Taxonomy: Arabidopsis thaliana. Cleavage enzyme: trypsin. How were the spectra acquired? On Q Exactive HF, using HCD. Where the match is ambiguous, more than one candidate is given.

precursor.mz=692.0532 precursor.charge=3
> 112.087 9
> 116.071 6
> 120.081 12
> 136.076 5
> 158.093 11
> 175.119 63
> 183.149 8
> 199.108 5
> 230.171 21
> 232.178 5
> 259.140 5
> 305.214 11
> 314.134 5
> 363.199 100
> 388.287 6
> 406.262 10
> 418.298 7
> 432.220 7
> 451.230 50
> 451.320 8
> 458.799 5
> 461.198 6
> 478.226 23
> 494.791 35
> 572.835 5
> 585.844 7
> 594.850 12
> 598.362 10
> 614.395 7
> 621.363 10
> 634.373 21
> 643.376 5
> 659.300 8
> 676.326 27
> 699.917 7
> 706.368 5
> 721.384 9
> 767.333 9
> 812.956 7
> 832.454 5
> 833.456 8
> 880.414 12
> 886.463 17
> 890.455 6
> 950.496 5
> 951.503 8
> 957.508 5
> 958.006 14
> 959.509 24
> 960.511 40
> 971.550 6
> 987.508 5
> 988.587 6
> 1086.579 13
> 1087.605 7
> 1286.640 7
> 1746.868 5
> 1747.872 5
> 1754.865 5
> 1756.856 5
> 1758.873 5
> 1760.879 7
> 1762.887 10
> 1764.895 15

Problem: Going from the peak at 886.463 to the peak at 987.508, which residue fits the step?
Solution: Delta = 101.045; match: threonine (T) (residue mass 101.048).

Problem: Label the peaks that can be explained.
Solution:
175.119  y1 +R
363.199  y3 +ST
478.226  y4 +D
676.326  y6 +PT
886.463  y8 +PI
987.508  y9 +T
1086.579  y10 +V
418.298  b1 +[TMTpro]-I
494.791  b6(2+)
594.850  b8(2+) +VT
643.376  b9(2+) +P
699.917  b10(2+) +I
158.093  y1-NH3
259.140  y2-NH3
461.198  y4-NH3
659.300  y6-NH3
614.395  b3-NH3
971.550  b6-NH3
585.844  b8-H2O(2+)
634.373  b9-H2O(2+)
199.108  int TP
314.134  int PTD
112.087  immonium R-NH3
305.214  cleaved tag

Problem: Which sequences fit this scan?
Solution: [TMTpro]-IGRIEDVTPIPTDSTR
Est. probability: 99%
Other possibilities: -

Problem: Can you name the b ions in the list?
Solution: b1, b6, b8, b9 and b10.